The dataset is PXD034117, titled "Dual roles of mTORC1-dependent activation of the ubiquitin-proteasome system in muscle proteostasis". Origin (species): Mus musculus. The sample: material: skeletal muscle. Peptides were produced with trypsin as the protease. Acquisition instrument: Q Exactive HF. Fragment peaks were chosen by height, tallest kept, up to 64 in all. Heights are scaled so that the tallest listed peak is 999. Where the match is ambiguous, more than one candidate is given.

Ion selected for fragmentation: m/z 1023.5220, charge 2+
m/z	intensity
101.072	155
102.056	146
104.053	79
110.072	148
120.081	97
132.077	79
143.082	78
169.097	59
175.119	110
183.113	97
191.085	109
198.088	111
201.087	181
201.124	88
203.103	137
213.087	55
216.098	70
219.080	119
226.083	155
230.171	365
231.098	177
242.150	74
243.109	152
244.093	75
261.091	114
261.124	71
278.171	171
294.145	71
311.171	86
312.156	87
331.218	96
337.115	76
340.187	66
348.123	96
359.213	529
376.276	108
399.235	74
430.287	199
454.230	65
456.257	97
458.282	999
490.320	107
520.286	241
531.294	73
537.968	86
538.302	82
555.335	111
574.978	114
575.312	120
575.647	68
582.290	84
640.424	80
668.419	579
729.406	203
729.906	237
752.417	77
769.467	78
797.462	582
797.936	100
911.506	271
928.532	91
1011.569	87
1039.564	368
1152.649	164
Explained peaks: 101.07 is Imm-Q, 102.06 is Imm-E, 104.05 is Imm-M, 183.11 is internal VT-H2O, 191.09 is internal SM-CO, 198.09 is internal QS-H2O, 201.09 is y2-H2O, 201.12 is internal VT, 203.10 is internal TE-CO, 213.09 is internal TE-H2O, 216.10 is internal QS, 219.08 is internal SM, 226.08 is internal EN-H2O, 230.17 is tag ion, 231.10 is internal TE, 242.15 is internal QL, 243.11 is internal NQ, 244.09 is internal EN, 261.09 is internal ME, 331.22 is a1, 340.19 is internal PLE, 348.12 is internal SME, 359.21 is b1, 430.29 is a2, 454.23 is internal PLEN, 458.28 is b2, 555.34 is b3, 582.29 is internal PLENQ, 640.42 is a4, 668.42 is b4, 769.47 is a5, 797.46 is b5, 911.51 is b6, 1011.57 is a7, 1039.56 is b7, 1152.65 is b8
Suggested sequence: [TMT6plex]-EVPLENQLQSMEVTEA
Conf.: almost certain, 99%
Next best: n/a
Modifications: a TMT 6/10/11-plex tag on the N-terminus
Precursor error: +5.1 ppm
Share of listed intensity explained: 70%
Bonds covered: 8 of 15
Source protein: Serine--tRNA ligase, cytoplasmic (Sars1, P26638)
Precursor neutral mass: 2045.029 Da
Residues whose order the peaks leave open: Q9-A16